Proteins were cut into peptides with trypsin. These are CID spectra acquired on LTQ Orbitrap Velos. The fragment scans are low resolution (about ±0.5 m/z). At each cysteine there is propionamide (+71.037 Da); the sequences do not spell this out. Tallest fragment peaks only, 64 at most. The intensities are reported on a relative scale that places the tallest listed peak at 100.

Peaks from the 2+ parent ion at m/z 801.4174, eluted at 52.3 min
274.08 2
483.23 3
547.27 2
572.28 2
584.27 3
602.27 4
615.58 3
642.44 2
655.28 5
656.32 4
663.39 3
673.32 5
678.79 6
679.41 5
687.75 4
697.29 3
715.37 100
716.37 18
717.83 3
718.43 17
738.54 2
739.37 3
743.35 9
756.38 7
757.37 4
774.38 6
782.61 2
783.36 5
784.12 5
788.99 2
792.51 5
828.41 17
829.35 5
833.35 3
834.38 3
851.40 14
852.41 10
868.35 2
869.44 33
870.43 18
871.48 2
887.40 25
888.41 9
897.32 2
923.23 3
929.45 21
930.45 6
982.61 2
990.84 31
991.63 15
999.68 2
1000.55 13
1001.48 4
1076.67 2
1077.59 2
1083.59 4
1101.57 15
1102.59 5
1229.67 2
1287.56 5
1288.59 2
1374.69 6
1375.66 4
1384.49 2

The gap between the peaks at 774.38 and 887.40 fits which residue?
The difference is 113.02, which corresponds to leucine or isoleucine (L/I), residue mass 113.08.

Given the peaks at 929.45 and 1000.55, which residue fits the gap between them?
The gap comes to 71.10. The residue that fits is alanine (A), residue mass 71.04.

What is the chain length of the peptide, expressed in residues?
It contains 15 residues.

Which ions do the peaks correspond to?
ion	m/z
y2	274.08
y5	547.27
y7	715.37
y8	828.41
y9	929.45
y10	1000.55
y11	1101.57
y12	1287.56
y13	1374.69
y13^2	687.75
b5	602.27
b6	673.32
b7	774.38
b8	887.40
y7-H2O	697.29
y10-H2O	982.61
y11-H2O	1083.59
b4-H2O	483.23
b5-H2O	584.27
b6-H2O	655.28
b7-H2O	756.38
b8-H2O	869.44
prec-H2O^2	792.51
y7 M+1	716.37
y8 M+1	829.35
b8 M+1	888.41
y9 M+1	930.45
y10 M+1	1001.48
y11 M+1	1102.59
y12 M+1	1288.59
y13 M+1	1375.66

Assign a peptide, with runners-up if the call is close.
NISWTATLPAGTDVR
Reliability: 99%

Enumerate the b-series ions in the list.
b5, b6, b7 and b8.

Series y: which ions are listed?
y2, y5, y7, y8, y9, y10, y11, y12 and y13.

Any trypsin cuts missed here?
Missed sites: 0.

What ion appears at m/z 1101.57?
The identity of the m/z 1101.57 peak is y11: the last 11 residues (TATLPAGTDVR), charge 1+.